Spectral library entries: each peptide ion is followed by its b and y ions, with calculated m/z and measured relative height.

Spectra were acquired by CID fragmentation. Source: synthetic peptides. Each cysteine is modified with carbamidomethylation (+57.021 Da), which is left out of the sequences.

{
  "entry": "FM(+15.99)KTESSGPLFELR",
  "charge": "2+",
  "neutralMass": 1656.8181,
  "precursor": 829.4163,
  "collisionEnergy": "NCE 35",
  "ions": [[682.364, 100, "y12++"], [1005.536, 65, "y9"], [1235.627, 56, "y11"], [774.451, 48, "y6"], [653.296, 47, "b5"], [1134.579, 44, "y10"], [740.328, 36, "b6"], [918.504, 24, "y8"], [1363.722, 22, "y12"], [288.203, 22, "y2"], [1370.630, 19, "b12"], [1483.714, 19, "b13"], [423.206, 17, "b3"], [564.314, 17, "y4"], [524.254, 16, "b4"], [621.297, 16, "b11++"], [295.111, 15, "b2"], [884.382, 14, "b8"], [417.246, 13, "y3"], [677.398, 12, "y5"], [618.317, 12, "y11++"], [742.361, 10, "b13++"], [685.818, 9, "b12++"], [1094.519, 9, "b10"], [416.240, 8, "y7++"], [503.272, 7, "y9++"], [1510.757, 6, "y13"], [491.221, 5, "b9++"], [414.184, 5, "b7++"], [567.793, 5, "y10++"], [1241.587, 4, "b11"], [981.435, 3, "b9"], [831.472, 3, "y7"]]
}

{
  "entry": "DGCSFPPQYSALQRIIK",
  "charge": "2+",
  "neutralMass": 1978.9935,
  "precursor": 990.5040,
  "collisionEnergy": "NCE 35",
  "ions": [[932.991, 100, "y16++"], [707.414, 79, "y12++"], [1413.821, 51, "y12"], [917.451, 17, "b16++"], [928.594, 16, "y8"], [860.909, 14, "b15++"], [1316.769, 13, "y11"], [904.480, 9, "y15++"], [1091.657, 8, "y9"], [841.562, 7, "y7"], [824.464, 7, "y14++"], [889.351, 6, "b8"], [804.367, 6, "b14++"], [658.888, 5, "y11++"], [657.441, 5, "y5"], [567.187, 4, "b5"], [1052.414, 4, "b9"], [770.525, 4, "y6"], [1833.895, 4, "b16"], [1720.811, 3, "b15"], [529.382, 3, "y4"], [1139.446, 3, "b10"], [761.292, 3, "b7"], [1219.716, 3, "y10"], [610.362, 2, "y10++"], [1560.890, 2, "y13"], [664.240, 2, "b6"], [373.281, 2, "y3"], [1607.727, 2, "b14"], [1451.626, 2, "b13"], [1210.483, 2, "b11"], [1647.922, 1, "y14"], [1323.567, 1, "b12"], [546.332, 1, "y9++"], [333.086, 1, "b3"], [420.118, 1, "b4"], [1864.974, 1, "y16"]]
}

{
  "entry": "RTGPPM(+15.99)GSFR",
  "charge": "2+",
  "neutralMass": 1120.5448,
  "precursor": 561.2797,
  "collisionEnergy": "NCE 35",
  "ions": [[947.440, 100, "b9"], [965.451, 87, "y9"], [800.372, 79, "b8"], [175.119, 54, "y1"], [656.318, 43, "b6"], [404.195, 34, "y7++"], [864.403, 33, "y8"], [315.178, 30, "b3"], [466.241, 28, "y4"], [807.382, 25, "y7"], [258.156, 22, "b2"], [322.187, 21, "y2"], [412.230, 17, "b4"], [474.224, 16, "b9++"], [713.340, 16, "b7"], [509.283, 14, "b5"], [400.690, 13, "b8++"], [432.705, 13, "y8++"], [409.219, 12, "y3"], [710.329, 10, "y6"], [355.668, 7, "y6++"], [328.663, 5, "b6++"], [357.174, 4, "b7++"], [613.276, 3, "y5"], [255.145, 2, "b5++"], [307.142, 1, "y5++"]]
}